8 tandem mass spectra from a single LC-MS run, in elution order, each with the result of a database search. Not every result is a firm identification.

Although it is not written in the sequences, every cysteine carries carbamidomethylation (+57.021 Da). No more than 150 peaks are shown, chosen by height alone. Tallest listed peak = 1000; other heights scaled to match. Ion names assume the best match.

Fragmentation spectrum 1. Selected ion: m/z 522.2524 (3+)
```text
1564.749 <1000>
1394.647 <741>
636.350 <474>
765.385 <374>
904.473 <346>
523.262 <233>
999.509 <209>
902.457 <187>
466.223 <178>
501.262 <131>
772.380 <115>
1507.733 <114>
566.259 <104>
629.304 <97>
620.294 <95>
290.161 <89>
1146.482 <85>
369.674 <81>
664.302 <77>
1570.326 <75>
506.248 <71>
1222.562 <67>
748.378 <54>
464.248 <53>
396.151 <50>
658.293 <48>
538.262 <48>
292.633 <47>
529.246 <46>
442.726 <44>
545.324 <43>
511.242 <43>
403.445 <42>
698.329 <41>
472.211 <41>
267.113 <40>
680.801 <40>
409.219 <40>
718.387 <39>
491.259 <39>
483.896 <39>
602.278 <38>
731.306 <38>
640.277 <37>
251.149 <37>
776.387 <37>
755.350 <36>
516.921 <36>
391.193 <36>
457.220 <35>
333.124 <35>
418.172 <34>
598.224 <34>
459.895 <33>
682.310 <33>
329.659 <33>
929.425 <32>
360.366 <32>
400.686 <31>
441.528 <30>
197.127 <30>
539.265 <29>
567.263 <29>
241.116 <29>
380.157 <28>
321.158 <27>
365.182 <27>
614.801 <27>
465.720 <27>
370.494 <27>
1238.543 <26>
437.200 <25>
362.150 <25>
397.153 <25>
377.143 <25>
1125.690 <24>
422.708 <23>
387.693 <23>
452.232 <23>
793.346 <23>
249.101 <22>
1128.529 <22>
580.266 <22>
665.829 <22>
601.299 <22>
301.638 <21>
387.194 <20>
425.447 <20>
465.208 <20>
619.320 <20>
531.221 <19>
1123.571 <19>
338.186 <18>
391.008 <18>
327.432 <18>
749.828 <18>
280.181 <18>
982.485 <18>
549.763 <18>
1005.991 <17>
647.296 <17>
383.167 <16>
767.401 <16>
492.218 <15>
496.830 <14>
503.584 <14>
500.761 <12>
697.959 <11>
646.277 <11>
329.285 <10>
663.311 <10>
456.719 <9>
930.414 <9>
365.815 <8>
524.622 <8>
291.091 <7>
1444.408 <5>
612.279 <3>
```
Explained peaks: y2+ +YR at 338.186, y3+ +N at 452.232, y5+ +IA at 636.350, y6+ +E at 765.385, y7+ +H at 902.457, y8+ +P at 999.509, y9+ +E at 1128.529, y10++ +E at 629.304, y11+ +H at 1394.647, y12+ +L at 1507.733, b5+ at 566.259, b6+ +P at 663.311, b7++ +H at 400.686, b8+ +E at 929.425, b8++ at 465.208, y2-NH3+ at 321.158, y4-NH3+ at 506.248, y5-NH3+ at 619.320, y6-NH3+ at 748.378, y7-H2O++ at 442.726, y8-NH3+ at 982.485, y8-H2O++ at 491.259, y10-H2O++ at 620.294, b3-H2O+ at 290.161, a3+ at 280.181, a5+ at 538.262, precursor+ at 1564.749, int(HEE) at 396.151, int(HEE) M+1 at 397.153, a5+ M+1 at 539.265, b5+ M+1 at 567.263
Shortlist: {"GLHEEPHEIANYR": "firm"}
Residues whose order the peaks leave open: I9-A10, Y12-R13

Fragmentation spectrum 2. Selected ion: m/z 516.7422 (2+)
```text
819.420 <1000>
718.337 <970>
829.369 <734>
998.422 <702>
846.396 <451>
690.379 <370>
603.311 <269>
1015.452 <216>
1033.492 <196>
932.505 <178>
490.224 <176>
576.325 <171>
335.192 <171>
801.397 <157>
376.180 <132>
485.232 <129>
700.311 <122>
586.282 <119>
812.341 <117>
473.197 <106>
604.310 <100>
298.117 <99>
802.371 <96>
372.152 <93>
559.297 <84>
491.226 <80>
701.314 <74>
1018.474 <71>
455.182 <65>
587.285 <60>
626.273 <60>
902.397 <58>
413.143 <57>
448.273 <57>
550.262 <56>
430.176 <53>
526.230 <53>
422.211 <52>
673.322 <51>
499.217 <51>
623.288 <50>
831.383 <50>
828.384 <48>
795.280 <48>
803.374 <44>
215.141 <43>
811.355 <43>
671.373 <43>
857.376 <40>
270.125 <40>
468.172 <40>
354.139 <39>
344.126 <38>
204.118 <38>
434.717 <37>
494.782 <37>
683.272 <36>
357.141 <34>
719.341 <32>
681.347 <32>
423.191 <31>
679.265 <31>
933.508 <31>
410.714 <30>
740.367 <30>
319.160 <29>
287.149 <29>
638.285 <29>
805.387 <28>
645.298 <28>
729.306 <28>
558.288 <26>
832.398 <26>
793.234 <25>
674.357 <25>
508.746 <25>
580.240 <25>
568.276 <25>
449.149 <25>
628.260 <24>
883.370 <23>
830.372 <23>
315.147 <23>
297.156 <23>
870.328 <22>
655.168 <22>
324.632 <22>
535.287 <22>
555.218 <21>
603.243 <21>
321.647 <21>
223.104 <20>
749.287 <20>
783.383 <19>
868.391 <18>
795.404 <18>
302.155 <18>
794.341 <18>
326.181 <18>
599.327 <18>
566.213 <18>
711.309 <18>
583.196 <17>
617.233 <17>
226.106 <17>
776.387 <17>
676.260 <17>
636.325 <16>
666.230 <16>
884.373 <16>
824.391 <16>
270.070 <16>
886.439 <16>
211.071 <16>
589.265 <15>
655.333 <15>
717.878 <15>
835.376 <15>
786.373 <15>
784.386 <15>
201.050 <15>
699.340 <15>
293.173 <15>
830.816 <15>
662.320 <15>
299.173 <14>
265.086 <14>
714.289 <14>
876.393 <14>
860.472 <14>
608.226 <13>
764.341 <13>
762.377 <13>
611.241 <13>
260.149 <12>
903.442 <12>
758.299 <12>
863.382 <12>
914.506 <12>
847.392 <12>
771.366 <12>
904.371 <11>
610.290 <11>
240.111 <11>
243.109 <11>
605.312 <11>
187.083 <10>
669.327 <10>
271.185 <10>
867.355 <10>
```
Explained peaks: y3+ +DGK at 319.160, y4+ +G at 376.180, y5+ +N at 490.224, y6+ +L at 603.311, y6++ at 302.155, y7+ +D at 718.337, y8+ +Q at 846.396, b2+ +WQ at 315.147, b3+ +D at 430.176, y5-NH3+ at 473.197, y6-NH3+ at 586.282, y8-H2O+ at 828.384, y8-NH3+ at 829.369, b2-NH3+ at 298.117, b3-NH3+ at 413.143, b4-NH3+ at 526.230, a2+ at 287.149, y5+ M+1 at 491.226, y6-NH3+ M+1 at 587.285, y6+ M+1 at 604.310, y6+ M+2 at 605.312, y7+ M+1 at 719.341, y8-NH3+ M+1 at 830.372, y8+ M+1 at 847.392
Shortlist: {"WQDLNGDGK": "firm"}
Residues whose order the peaks leave open: D7-K9
Apparently also in the isolation window: TLENQITSK [z=2] - b2+ at 215.141, y3+ at 335.192, y6+ at 690.379, y7+ at 819.420, y8+ at 932.505

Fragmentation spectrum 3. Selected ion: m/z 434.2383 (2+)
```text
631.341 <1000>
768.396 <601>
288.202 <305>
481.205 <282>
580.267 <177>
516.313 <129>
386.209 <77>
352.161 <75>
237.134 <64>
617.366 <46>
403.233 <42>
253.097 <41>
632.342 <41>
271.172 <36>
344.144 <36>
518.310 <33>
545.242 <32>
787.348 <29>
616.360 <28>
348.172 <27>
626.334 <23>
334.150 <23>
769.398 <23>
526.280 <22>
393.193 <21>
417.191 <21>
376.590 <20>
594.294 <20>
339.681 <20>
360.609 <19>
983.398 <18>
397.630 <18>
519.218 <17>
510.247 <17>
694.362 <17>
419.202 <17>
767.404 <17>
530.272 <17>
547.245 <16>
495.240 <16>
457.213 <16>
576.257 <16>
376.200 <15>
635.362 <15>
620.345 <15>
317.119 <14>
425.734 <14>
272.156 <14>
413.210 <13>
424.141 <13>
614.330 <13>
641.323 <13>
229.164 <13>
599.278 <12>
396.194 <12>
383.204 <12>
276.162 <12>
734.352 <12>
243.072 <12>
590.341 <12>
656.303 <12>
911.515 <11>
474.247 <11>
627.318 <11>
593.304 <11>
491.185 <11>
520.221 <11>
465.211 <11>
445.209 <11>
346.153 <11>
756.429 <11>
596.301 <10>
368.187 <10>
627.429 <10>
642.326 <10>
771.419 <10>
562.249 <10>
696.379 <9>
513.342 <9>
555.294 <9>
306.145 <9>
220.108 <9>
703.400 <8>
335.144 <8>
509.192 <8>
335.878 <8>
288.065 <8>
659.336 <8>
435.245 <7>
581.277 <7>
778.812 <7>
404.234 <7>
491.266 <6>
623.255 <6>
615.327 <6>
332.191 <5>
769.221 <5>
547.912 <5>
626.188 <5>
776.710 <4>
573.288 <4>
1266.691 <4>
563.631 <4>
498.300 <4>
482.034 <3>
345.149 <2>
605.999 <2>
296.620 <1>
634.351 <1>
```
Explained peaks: y2+ +LR at 288.202, y3+ +D at 403.233, y4+ +L at 516.313, y5+ +D at 631.341, y6+ +H at 768.396, b2+ +VH at 237.134, b3+ +D at 352.161, b5+ +LD at 580.267, y2-NH3+ at 271.172, y4-H2O+ at 498.300, b3-H2O+ at 334.150, int(DLD) at 344.144, int(HDLD) at 481.205, int(DLD) M+1 at 345.149, y3+ M+1 at 404.234, y5+ M+1 at 632.342, y6+ M+1 at 769.398
Shortlist: {"VHDLDLR": "firm"}
Residues whose order the peaks leave open: L6-R7

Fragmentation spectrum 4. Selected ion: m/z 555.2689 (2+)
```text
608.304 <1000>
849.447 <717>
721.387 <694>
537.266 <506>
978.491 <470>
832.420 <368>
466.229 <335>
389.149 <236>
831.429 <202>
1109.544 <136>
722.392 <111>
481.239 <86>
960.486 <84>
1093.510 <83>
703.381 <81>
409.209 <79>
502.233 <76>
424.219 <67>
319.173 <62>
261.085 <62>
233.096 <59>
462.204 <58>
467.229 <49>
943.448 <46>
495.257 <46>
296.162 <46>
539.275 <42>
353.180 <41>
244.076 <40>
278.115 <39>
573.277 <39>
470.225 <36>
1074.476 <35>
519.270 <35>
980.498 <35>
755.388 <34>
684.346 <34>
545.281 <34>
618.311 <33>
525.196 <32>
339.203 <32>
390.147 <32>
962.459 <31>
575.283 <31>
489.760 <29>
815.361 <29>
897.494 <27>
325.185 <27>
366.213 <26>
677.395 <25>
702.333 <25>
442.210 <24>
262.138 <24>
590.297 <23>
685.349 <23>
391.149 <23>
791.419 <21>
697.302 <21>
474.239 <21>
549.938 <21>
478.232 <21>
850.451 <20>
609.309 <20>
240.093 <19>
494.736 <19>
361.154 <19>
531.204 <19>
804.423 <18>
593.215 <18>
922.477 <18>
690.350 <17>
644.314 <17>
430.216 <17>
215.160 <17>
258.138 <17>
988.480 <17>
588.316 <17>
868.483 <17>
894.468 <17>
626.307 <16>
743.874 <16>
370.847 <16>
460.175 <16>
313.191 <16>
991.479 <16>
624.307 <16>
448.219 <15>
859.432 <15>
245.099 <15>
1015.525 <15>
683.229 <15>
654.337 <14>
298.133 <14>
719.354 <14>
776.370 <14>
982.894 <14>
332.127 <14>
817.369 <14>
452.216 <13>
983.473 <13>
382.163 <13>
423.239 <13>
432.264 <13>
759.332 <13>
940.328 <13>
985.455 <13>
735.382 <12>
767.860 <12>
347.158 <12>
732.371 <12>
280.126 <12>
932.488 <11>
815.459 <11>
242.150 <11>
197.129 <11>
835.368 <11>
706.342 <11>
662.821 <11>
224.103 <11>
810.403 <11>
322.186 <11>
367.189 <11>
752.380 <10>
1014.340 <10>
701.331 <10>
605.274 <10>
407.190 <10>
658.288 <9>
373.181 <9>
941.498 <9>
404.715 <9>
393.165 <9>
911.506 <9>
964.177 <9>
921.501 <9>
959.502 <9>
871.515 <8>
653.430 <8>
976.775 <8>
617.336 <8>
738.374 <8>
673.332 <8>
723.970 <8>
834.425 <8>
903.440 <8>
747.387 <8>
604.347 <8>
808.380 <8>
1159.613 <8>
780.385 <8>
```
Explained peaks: y2+ +DK at 262.138, y3+ +F at 409.209, y4+ +G at 466.229, y5+ +A at 537.266, y6+ +A at 608.304, y7+ +L at 721.387, y8+ +Q at 849.447, y9+ +E at 978.491, b3+ +MEQ at 389.149, b4+ +L at 502.233, b5+ +A at 573.277, b6+ +A at 644.314, b7+ +G at 701.331, y4-H2O+ at 448.219, y6-H2O+ at 590.297, y7-H2O+ at 703.381, y8-H2O+ at 831.429, y8-NH3+ at 832.420, y9-H2O+ at 960.486, y9-NH3++ at 481.239, a2+ at 233.096, a3+ at 361.154, a4+ at 474.239, a7+ at 673.332, int(QL) at 242.150, y4+ M+1 at 467.229, y6+ M+1 at 609.309, y7+ M+1 at 722.392, y8+ M+1 at 850.451
Shortlist: {"MEQLAAGFDK": "firm"}
Residues whose order the peaks leave open: D9-K10

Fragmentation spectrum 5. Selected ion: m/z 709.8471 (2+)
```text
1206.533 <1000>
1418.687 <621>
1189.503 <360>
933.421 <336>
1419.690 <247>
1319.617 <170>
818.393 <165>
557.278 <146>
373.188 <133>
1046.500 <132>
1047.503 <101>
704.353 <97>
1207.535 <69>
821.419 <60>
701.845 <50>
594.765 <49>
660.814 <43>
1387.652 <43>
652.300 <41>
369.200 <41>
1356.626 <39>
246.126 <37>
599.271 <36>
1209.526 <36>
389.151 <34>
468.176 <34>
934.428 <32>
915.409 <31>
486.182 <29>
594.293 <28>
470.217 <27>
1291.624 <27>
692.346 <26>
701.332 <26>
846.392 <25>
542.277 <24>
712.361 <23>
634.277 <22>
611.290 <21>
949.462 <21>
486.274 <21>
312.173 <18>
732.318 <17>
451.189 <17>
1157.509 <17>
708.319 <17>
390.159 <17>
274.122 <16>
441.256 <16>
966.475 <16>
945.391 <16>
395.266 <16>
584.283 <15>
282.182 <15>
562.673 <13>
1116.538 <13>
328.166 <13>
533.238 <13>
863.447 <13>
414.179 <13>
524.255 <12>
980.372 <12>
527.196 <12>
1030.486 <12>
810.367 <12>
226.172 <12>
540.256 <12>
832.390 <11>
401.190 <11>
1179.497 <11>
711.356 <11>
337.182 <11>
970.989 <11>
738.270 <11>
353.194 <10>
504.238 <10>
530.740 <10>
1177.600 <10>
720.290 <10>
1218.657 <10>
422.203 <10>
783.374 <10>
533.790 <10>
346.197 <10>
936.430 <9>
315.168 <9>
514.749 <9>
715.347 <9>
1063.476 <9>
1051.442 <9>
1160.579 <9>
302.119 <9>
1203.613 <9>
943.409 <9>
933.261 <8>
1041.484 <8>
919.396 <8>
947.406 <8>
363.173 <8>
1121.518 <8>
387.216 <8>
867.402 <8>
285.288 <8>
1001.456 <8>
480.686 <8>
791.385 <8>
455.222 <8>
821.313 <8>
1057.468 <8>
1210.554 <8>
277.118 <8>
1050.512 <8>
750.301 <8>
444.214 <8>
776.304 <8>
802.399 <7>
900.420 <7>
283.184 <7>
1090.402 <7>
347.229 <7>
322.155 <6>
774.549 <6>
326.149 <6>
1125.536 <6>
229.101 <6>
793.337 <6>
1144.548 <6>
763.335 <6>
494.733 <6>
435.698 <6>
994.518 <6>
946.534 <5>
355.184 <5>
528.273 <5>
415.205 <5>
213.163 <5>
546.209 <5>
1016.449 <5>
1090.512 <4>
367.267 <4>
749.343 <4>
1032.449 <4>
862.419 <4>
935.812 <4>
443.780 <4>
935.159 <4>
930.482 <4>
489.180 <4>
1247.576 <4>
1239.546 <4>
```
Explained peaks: y2+ +HR at 312.173, y3+ +G at 369.200, y5+ +ST at 557.278, y6+ +F at 704.353, y7+ +N at 818.393, y8+ +D at 933.421, y9+ +L at 1046.500, y10+ +C at 1206.533, y11+ +I at 1319.617, b2+ +VI at 213.163, b3+ +C at 373.188, b4+ +L at 486.274, b6+ +DN at 715.347, b7+ +F at 862.419, y5-NH3+ at 540.256, y7-NH3++ at 401.190, y8-H2O+ at 915.409, y9-H2O++ at 514.749, y10-NH3+ at 1189.503, y10-H2O++ at 594.765, b3-H2O+ at 355.184, precursor-NH3++ at 701.332, precursor+ at 1418.687, int(IC-CO) at 246.126, int(IC) at 274.122, int(CLD) at 389.151, y8+ M+1 at 934.428, y9+ M+1 at 1047.503, y10+ M+1 at 1207.535, precursor+ M+1 at 1419.690
Shortlist: {"VICLDNFSTGHR": "firm"}
Residues whose order the peaks leave open: S8-T9, H11-R12

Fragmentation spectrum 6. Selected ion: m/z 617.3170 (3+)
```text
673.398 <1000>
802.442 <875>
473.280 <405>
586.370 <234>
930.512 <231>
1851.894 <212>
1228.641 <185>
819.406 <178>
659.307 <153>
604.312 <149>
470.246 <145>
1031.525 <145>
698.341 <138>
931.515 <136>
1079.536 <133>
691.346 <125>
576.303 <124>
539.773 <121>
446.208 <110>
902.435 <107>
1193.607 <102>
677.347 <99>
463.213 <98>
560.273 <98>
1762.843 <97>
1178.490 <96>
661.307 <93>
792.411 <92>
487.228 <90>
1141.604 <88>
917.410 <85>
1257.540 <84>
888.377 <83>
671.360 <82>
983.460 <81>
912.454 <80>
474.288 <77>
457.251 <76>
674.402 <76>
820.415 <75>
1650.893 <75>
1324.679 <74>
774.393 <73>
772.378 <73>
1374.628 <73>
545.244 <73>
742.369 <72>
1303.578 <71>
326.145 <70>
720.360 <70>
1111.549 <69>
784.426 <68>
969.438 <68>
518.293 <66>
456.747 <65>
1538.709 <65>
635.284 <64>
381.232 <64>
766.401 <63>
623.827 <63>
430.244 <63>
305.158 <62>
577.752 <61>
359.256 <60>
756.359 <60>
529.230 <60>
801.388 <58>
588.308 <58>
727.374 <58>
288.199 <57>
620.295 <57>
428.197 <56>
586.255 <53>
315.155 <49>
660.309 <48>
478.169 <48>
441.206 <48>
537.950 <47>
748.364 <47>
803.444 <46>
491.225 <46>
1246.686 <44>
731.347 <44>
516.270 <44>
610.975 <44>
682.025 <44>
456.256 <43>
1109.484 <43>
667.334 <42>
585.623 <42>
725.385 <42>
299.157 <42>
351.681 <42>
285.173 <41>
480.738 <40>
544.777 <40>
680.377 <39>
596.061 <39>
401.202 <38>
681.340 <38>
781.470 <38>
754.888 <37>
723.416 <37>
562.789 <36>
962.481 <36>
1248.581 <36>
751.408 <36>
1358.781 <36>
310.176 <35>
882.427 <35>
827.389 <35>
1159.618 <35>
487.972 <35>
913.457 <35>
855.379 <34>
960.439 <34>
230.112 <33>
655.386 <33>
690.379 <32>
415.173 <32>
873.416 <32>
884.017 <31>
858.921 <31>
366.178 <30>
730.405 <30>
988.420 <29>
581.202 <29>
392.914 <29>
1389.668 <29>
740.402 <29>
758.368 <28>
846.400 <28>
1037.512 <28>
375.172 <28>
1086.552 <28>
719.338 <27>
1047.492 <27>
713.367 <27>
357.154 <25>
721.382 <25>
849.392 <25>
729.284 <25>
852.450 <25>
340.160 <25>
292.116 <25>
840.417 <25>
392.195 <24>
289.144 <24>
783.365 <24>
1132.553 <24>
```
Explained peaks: y2+ +LR at 288.199, y4+ +NA at 473.280, y5+ +I at 586.370, y6+ +S at 673.398, y7+ +E at 802.442, y8+ +Q at 930.512, y9++ +T at 516.270, y11+ +GA at 1159.618, y12++ +S at 623.827, y13++ +L at 680.377, b6+ at 491.225, b7+ +L at 604.312, b8+ +S at 691.346, b9+ +G at 748.364, b10+ +A at 819.406, y4-NH3+ at 456.256, y5-NH3++ at 285.173, y6-H2O+ at 655.386, y7-H2O+ at 784.426, y8-H2O++ at 456.747, y8-NH3++ at 457.251, y11-H2O+ at 1141.604, y12-H2O+ at 1228.641, y13-H2O++ at 671.360, y17-H2O++ at 852.450, b10-H2O+ at 801.388, b11-H2O+ at 902.435, int(TQ) at 230.112, y4+ M+1 at 474.288, y6+ M+1 at 674.402, y7+ M+1 at 803.444, b10+ M+1 at 820.415, y8+ M+1 at 931.515
Shortlist: {"AGGFSALSGATQESINALR": "firm"}
Residues whose order the peaks leave open: A1-A6, N16-A17, L18-R19

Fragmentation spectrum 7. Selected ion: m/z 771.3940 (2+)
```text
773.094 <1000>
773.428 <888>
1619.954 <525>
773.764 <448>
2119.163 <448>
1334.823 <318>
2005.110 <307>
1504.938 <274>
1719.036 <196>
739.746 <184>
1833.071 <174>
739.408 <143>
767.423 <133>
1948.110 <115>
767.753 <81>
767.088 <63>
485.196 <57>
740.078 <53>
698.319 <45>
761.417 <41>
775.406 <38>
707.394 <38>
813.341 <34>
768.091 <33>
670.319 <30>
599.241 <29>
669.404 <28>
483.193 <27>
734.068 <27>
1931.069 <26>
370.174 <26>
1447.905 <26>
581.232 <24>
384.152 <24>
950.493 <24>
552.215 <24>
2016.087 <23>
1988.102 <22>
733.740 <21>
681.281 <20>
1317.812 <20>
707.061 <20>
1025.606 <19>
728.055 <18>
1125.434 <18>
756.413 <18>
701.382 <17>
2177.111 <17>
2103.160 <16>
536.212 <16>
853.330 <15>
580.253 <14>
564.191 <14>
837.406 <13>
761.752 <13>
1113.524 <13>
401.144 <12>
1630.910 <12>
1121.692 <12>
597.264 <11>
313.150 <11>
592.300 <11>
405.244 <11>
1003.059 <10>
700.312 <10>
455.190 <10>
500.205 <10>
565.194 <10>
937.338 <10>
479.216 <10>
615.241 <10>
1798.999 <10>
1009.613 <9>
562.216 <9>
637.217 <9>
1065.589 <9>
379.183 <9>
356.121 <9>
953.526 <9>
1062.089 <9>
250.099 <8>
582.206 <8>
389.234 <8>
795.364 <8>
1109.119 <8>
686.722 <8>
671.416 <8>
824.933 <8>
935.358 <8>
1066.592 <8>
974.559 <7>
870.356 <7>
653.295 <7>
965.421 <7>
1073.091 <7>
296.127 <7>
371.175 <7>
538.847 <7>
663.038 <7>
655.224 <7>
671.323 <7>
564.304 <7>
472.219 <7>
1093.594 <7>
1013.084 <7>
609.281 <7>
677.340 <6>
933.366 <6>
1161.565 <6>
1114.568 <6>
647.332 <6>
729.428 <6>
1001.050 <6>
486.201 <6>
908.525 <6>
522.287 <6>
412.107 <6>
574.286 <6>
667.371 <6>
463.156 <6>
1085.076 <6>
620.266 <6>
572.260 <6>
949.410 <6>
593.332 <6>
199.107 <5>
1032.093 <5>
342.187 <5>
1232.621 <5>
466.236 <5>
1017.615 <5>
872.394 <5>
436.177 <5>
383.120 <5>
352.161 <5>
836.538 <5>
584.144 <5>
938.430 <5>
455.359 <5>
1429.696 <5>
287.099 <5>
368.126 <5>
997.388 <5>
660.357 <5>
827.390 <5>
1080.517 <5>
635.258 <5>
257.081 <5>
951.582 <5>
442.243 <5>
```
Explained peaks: nothing assigned
Shortlist: {"M(+15.99)FYMFSFLRRK": "tentative"}

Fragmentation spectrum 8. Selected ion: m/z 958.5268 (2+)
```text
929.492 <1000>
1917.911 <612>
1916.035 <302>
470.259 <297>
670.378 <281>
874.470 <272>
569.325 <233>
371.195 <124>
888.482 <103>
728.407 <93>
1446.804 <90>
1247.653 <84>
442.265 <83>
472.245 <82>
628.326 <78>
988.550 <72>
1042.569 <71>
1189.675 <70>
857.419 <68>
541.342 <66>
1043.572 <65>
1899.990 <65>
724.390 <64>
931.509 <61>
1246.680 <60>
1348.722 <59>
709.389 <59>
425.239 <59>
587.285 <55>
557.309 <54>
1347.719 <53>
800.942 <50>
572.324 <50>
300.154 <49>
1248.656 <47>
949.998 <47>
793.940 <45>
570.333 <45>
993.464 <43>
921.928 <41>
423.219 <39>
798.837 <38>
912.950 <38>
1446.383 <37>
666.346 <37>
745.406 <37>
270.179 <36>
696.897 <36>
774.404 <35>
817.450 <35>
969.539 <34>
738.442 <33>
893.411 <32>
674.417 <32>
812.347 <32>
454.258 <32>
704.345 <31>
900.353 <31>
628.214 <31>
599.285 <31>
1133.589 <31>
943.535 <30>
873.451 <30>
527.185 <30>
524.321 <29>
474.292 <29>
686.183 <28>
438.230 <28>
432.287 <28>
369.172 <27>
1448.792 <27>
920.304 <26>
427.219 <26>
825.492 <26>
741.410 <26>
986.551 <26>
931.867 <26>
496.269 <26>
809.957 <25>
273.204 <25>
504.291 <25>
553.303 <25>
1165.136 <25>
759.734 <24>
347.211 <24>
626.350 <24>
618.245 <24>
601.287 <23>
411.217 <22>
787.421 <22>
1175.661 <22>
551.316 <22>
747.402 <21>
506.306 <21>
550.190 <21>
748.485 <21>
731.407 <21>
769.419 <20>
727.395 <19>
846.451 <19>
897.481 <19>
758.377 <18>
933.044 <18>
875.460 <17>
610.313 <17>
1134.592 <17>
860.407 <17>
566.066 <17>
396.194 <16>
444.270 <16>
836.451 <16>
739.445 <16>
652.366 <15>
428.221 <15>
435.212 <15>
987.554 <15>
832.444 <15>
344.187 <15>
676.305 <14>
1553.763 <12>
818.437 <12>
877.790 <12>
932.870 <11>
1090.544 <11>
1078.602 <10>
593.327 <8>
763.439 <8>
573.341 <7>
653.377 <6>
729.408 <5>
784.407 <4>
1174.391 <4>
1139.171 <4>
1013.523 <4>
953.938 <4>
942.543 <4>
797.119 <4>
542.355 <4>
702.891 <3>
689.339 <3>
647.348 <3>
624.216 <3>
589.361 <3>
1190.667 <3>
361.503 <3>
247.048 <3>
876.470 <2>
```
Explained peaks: y4+ at 432.287, y7+ +PSE at 745.406, y8+ +S at 832.444, y9+ +P at 929.492, y10+ +L at 1042.569, y12+ +GF at 1246.680, y13+ +T at 1347.719, y14+ +V at 1446.804, b3+ +GIE at 300.154, b4+ +A at 371.195, b5+ +V at 470.259, b6+ +V at 569.325, b7+ +T at 670.378, b8+ +G at 727.395, b9+ +F at 874.470, b6-H2O+ at 551.316, b7-H2O+ at 652.366, b8-H2O+ at 709.389, b10-H2O+ at 969.539, b16-H2O+ at 1553.763, a5+ at 442.265, precursor-NH3++ at 949.998, precursor+ at 1916.035, int(AVV) at 270.179, b6+ M+1 at 570.333, y10+ M+1 at 1043.572, y13+ M+1 at 1348.722
Shortlist: {"GIEAVVTGFLPSPSESVVK": "firm"}
Residues whose order the peaks leave open: G1-E3, P13-E15, S16-K19

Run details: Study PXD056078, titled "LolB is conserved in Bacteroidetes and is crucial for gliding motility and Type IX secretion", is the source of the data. Organism: Flavobacterium johnsoniae. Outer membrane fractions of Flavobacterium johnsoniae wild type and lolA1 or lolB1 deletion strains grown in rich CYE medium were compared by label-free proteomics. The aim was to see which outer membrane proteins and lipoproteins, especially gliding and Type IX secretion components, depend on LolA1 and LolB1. Cleaved with trypsin. Tandem mass spectra were obtained on timsTOF Pro.